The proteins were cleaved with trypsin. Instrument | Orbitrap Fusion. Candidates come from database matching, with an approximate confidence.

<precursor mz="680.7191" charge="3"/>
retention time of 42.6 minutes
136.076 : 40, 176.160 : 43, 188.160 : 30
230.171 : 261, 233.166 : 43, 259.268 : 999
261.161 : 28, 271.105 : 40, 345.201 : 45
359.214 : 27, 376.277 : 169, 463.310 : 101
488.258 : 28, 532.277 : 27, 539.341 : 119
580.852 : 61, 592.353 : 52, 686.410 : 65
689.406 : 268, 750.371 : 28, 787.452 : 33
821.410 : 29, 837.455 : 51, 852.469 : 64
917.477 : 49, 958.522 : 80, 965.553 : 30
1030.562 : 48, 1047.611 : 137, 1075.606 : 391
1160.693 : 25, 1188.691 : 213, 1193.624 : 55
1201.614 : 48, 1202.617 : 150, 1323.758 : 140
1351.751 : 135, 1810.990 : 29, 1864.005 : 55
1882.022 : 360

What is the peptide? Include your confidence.
1. (+229.16)-EEK(+229.16)TELYPESK(+229.16) (99%)

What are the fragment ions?
136.08 = imm. Y; 230.17 = intact tag; 359.21 = b1; 376.28 = y1; 463.31 = y2; 488.26 = b2; 592.35 = y3; 689.41 = y4; 852.47 = y5; 965.55 = y6; 1047.61 = a5; 1075.61 = b5; 1160.69 = a6; 1188.69 = b6; 1323.76 = a7; 1351.75 = b7

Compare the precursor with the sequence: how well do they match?
m/z calculated: 680.7205. Resulting error: -2.0 ppm.

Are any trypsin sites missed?
Missed cleavage count: 1; located after K3.